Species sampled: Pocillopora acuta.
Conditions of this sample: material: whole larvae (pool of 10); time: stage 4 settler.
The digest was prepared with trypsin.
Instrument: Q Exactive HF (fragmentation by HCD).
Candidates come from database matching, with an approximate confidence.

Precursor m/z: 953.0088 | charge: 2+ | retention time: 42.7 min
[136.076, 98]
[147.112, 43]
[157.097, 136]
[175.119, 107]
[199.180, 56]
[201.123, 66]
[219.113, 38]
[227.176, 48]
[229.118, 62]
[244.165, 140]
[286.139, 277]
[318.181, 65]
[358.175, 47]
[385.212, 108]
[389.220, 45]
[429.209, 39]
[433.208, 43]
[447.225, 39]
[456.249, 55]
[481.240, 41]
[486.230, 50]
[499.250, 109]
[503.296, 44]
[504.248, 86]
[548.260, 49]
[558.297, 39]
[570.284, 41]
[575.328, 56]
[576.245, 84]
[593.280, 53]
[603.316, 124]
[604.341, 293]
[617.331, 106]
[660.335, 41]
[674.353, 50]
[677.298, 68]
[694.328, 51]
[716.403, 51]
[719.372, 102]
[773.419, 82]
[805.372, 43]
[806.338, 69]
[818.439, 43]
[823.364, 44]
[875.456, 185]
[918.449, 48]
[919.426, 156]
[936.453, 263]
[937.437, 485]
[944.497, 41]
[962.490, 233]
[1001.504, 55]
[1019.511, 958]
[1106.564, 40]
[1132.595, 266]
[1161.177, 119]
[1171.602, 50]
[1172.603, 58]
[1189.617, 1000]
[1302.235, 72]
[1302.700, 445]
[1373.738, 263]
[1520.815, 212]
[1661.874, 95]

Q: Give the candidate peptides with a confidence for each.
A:
1. GVEVFALGIGSGVDTSQLR - confident, 99%

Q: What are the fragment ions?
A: {"b2": 157.097, "y1": 175.119, "internal VE-CO": 201.123, "internal FA": 219.113, "internal VE": 229.118, "b3": 286.139, "internal VFA": 318.181, "b4": 385.212, "internal FALG": 389.220, "internal EVFA": 447.225, "y4": 503.296, "b6": 603.316, "y5": 604.341, "b7": 716.403, "y6": 719.372, "b8": 773.419, "y7": 818.439, "y8": 875.456, "p-NH3++": 944.497, "y9": 962.490, "y10-H2O": 1001.504, "y10": 1019.511, "y11": 1132.595, "y12-H2O": 1171.602, "y12-H2O isotope": 1172.603, "y12": 1189.617, "y13": 1302.700, "y14": 1373.738, "y15": 1520.815}

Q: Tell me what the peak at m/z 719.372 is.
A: Peak m/z 719.372 -> y6: the last 6 residues (DTSQLR), charge 1+.